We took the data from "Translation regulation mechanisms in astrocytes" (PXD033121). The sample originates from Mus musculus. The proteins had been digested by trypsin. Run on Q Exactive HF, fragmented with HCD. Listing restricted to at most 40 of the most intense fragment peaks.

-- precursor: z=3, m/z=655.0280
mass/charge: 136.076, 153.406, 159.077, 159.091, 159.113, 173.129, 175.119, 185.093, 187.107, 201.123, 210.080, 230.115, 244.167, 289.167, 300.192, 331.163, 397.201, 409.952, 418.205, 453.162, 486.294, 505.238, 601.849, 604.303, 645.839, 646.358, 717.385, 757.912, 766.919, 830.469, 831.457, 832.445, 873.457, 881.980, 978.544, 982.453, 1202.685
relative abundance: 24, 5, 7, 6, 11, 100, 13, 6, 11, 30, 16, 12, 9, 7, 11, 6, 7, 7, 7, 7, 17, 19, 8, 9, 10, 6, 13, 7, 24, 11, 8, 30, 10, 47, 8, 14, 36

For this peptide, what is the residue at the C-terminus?
Arginine, written R.

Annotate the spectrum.
y1 +R = 175.119, y4 +AGD = 418.205, y5 +S = 505.238, y6 +V = 604.303, y7 +L = 717.385, y8 +L = 830.469, y11 +PKF = 1202.685, y11++ = 601.849, y14++ +TQT = 766.919, y15++ +M = 832.445, y16++ +V = 881.980, b2 +SI = 201.123, b3 +V = 300.192, y14-H2O++ = 757.912, y16-NH3++ = 873.457, a2 = 173.129, int(SA) = 159.077, int(VS-CO) = 159.113, int(VS) = 187.107, int(TQ) = 230.115, int(TQT) = 331.163

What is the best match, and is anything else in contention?
SIVMTQTPKFLLVSAGDR
Match probability: 0.99

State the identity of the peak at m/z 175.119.
The m/z 175.119 peak is y1, meaning the last residue (R), charge 1+.

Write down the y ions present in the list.
y1, y4, y5, y6, y7, y8, y11, y14, y15 and y16.

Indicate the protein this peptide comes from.
Immunoglobulin kappa variable 6-32 (Igkv6-32, A0A140T8N9), residues 21 to 38.